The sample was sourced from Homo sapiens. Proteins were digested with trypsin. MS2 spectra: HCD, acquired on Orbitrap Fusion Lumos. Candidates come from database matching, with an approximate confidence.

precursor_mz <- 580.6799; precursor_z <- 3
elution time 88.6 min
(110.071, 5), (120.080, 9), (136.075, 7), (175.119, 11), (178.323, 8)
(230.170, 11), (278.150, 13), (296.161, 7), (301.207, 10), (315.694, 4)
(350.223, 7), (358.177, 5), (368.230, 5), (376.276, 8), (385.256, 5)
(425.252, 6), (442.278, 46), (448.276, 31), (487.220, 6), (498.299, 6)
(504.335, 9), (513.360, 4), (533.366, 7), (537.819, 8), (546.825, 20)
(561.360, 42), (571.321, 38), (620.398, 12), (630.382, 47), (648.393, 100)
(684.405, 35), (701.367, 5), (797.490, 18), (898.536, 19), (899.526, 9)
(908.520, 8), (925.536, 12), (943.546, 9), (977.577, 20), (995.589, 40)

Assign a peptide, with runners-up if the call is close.
(+229.16)-AFLSPPTLLEGPLR - confident, 99%

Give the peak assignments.
y1 175.119, y3 385.256, y4 442.278, y5 571.321, y6 684.405, y7 797.490, y8 898.536, y9 995.589, y9 2+ 498.299, y10 2+ 546.825, b1 301.207, b2 448.276, b3 561.360, b4 648.393, b7 943.546, y3-NH3 368.230, y4-NH3 425.252, y9-H2O 977.577, y10-H2O 2+ 537.819, b4-H2O 630.382, b7-H2O 925.536, a3 533.366, a4 620.398, int. PPT-H2O 278.150, int. PPT 296.161, F immonium 120.080, intact tag 230.170

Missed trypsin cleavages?
No, none.

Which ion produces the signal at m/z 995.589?
m/z 995.589: y9, the last 9 residues (PTLLEGPLR), charge 1+.